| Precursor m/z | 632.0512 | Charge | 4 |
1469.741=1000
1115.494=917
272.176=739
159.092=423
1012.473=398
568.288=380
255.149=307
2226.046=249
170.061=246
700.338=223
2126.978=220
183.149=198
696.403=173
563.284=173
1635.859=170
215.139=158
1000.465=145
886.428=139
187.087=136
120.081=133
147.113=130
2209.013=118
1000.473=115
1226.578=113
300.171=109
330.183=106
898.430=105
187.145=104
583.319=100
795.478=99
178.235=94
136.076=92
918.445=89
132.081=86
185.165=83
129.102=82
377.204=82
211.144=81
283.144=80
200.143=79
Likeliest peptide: WIVEERPDATNVN(+0.98)NWHWTEK, probability 0.85
Modifications: deamidation on N13
Chemical formula: C114H161N31O35
Precursor mass error: -0.6 ppm
Intensity explained: 44%
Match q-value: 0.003
Precursor neutral mass: 2524.176 Da
Order not fixed by the main ion series: W1-I2, E4-V12, T18-E19
Ions assigned: y_1 at 147.113 | y_3 at 377.204 | y_4 at 563.284 | y_5 at 700.338 | y_6 at 886.428 | y_7 at 1000.465 | y_8 at 1115.494 | y_17 at 2126.978 | y_18 at 2226.046 | b_2 at 300.171 | y_1-18 at 129.102 | y_18-17 at 2209.013 | a_2 at 272.176 | immonium W at 159.092

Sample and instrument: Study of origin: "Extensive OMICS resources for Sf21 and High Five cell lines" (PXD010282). The study covers Spodoptera frugiperda and Trichoplusia ni. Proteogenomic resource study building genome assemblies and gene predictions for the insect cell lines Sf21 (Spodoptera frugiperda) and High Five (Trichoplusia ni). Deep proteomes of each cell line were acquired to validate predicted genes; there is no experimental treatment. The sample: strain: High Five; material: cells; extract: tryptic peptides, high pH reversed-phase prefractionated; method: MaxQuant Andromeda peak list, HCD FTMS. The peptides come from proteins digested with trypsin. Peaks come from MaxQuant's processed lists, in which most multiply charged fragments are given as 1+.